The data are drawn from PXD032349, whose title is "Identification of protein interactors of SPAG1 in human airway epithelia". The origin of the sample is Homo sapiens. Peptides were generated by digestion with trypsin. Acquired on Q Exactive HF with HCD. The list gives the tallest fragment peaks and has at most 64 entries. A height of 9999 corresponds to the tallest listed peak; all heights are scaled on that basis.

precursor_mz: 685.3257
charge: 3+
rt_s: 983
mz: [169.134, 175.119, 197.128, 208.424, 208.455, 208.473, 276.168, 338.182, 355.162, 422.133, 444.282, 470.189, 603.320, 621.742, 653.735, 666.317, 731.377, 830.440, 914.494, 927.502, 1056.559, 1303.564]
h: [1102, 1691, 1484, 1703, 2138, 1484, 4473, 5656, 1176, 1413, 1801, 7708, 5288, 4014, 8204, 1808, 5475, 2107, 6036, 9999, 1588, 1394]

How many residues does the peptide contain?
18 residues in total.

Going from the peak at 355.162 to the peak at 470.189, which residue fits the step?
The gap amounts to 115.027; the matching residue is aspartate (D) at residue mass 115.027.

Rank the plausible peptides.
(-17.03)-QKDDPVANM(+15.99)EPVQGENKR
Reliability: 99%

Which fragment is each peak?
169.134 int PV-CO | 175.119 y_1 | 197.128 int PV | 355.162 b_3 | 470.189 b_4 | 603.320 y_5 | 666.317 b_6 | 731.377 y_6 | 830.440 y_7 | 927.502 y_8 | 1056.559 y_9

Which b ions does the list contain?
b3, b4 and b6.